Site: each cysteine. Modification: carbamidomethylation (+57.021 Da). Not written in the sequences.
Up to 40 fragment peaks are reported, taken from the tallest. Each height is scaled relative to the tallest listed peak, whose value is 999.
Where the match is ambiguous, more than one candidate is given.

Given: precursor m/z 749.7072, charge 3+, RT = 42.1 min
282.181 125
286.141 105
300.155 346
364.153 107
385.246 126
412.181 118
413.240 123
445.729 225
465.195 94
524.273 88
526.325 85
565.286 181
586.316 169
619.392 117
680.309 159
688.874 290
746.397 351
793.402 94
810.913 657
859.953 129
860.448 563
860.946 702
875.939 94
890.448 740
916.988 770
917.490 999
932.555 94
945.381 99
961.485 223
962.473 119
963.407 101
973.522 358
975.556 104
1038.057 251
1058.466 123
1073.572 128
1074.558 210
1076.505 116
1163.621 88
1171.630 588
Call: TDFTPGDAASLPLAPLDWFGR [high, 99%]
Modified residues: none; Theoretical neutral mass: 2246.1008 Da; Precursor error: -0.5 ppm; Source protein: DUF3445 domain-containing protein (HNV28_26180, A0A7Y4MTM0); Taxon: Myxococcus xanthus; Measured neutral mass: 2246.100 Da; Residues whose order the peaks leave open: T1-F3, P5-S10, W18-R21
Peak assignments: 890.448 -> y7; 1171.630 -> y10; 445.729 -> y7^2; 961.485 -> y8; 1074.558 -> y9; 565.286 -> y4; 586.316 -> y10^2; 680.309 -> y5; 282.181 -> internal-PLA; 1058.466 -> b11-H2O; 412.181 -> internal-PGDAA; 1076.505 -> b11; 364.153 -> b3; 963.407 -> b10; 945.381 -> b10-H2O; 465.195 -> b4; 793.402 -> y6

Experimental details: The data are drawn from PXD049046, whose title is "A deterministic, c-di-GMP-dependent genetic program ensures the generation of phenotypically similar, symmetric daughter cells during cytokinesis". Origin (species): Myxococcus xanthus. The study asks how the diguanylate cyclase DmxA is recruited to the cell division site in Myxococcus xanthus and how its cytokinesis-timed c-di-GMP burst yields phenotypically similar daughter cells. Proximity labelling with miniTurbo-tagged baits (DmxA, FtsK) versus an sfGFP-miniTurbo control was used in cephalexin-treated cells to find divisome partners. Conditions of this sample: material: cells; treatment: biotin 100 µM and cephalexin 35 µg/ml; time: 4 h; medium: 1% CTT liquid medium; extract: streptavidin enrichment of biotinylated proteins, on-bead tryptic digest. Cleaved with trypsin. The instrument was Orbitrap Exploris 480, and the fragmentation method was HCD.